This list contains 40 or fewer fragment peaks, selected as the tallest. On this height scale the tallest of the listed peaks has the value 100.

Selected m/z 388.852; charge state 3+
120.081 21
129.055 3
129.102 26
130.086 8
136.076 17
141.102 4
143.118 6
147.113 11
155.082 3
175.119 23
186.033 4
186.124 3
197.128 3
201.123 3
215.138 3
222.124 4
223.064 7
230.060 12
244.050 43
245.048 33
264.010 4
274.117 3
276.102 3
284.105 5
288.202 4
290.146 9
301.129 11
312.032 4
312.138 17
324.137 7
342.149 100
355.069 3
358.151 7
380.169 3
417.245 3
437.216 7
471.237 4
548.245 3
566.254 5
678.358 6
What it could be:
1. YHGLQEFDR (confidence 99%)
Matched intensity: 24%
Precursor neutral mass: 1163.534 Da
Stretches of unproven order: Y1-H2
Fragment ions: immonium F 120.08 | immonium Y 136.08 | y1+ 175.12 | y2+ 290.15 | b2+ 301.13 | b3+ 358.15 | y3+ 437.22 | b4+ 471.24 | y4-H2O+ 548.25 | y4+ 566.25

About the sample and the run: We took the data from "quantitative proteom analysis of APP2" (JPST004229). Material from Arabidopsis thaliana was analysed. The enzyme used for digestion was trypsin. The mass spectrometer used was Orbitrap Exploris 480, with HCD as the fragmentation method.